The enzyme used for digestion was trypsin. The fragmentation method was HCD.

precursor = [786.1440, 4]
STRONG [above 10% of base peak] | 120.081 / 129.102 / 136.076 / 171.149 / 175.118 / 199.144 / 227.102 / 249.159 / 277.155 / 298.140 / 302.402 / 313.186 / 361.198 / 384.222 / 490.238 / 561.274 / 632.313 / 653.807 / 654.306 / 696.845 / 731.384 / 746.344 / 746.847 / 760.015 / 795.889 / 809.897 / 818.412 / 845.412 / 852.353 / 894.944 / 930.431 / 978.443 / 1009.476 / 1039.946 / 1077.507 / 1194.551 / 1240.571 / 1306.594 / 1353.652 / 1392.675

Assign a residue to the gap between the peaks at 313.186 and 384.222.
Measured gap 71.036 versus residue mass 71.037: a match to alanine (A).

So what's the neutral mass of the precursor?
3140.547 Da, found by subtracting 1.00728 from the m/z and multiplying the difference by 4.

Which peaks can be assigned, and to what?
{"y(1)": 175.118, "y(2)": 361.198, "y(3)": 490.238, "y(4)": 561.274, "y(5)": 632.313, "y(6)": 731.384, "y(7)": 818.412, "y(8)": 978.443, "y(9)": 1077.507, "y(10)": 1240.571, "y(11)": 1353.652, "b(2)": 199.144, "b(3)": 313.186, "b(4)": 384.222, "b(13)": 1392.675, "b(13)++": 696.845, "b(15)++": 809.897, "b(16)++": 845.412, "b(17)++": 894.944, "a(2)": 171.149, "int. PE": 227.102, "int. IY-CO": 249.159, "int. IY": 277.155, "int. PEA": 298.140, "Imm-F": 120.081, "Imm-Y": 136.076}

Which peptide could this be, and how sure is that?
VVNAPIFHVNADDPEAVIYVC(+57.02)SVAAEWR 99%

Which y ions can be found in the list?
y1, y2, y3, y4, y5, y6, y7, y8, y9, y10 and y11.

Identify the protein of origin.
2-oxoglutarate dehydrogenase-like, mitochondrial (Ogdhl, D3ZQD3, Rattus norvegicus), residues 454 to 481 (other genes whose proteins hold it: 1).

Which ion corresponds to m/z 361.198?
Identity of m/z 361.198: y(2) - the last 2 residues (WR), charge 1+.